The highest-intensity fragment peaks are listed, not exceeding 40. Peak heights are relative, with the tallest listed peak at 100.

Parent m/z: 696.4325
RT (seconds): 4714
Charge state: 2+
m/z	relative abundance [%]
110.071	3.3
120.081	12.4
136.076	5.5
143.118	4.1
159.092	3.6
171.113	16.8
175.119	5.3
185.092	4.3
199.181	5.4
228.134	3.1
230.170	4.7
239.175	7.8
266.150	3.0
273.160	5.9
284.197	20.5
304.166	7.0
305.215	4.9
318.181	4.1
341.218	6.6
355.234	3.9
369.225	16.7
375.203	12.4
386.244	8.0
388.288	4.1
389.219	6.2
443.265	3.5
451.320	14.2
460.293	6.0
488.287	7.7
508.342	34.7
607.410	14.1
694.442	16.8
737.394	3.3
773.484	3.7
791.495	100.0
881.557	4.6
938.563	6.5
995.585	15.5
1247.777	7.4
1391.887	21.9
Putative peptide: VALIGFPSVGK(+304.21) [99%]
Modified residues: a TMTpro tag on K11
Chemical formula: C60[13C]7H111N13[15N]2O16
Calculated monoisotopic mass: 1390.8509 Da
Bond coverage: 9 of 10
Protein's organism: Rattus norvegicus
Peak assignments: 451.320 y1 | 508.342 y2 | 607.410 y3 | 694.442 y4 | 791.495 y5 | 938.563 y6 | 995.585 y7 | 171.113 b2 | 284.197 b3 | 773.484 y5-H2O | 143.118 a2 | 185.092 internal PS | 318.181 internal IGF | 355.234 internal ALIG | 120.081 immonium F | 305.215 cleaved tag

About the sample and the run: The sample analysed here came from Rattus norvegicus. Sample conditions: material: hippocampus; time: young adult (8 weeks old at start); tmt mix: ethanol gavage and water gavage rats; fraction: 16. Proteins were proteolysed with trypsin. Run on Q Exactive HF.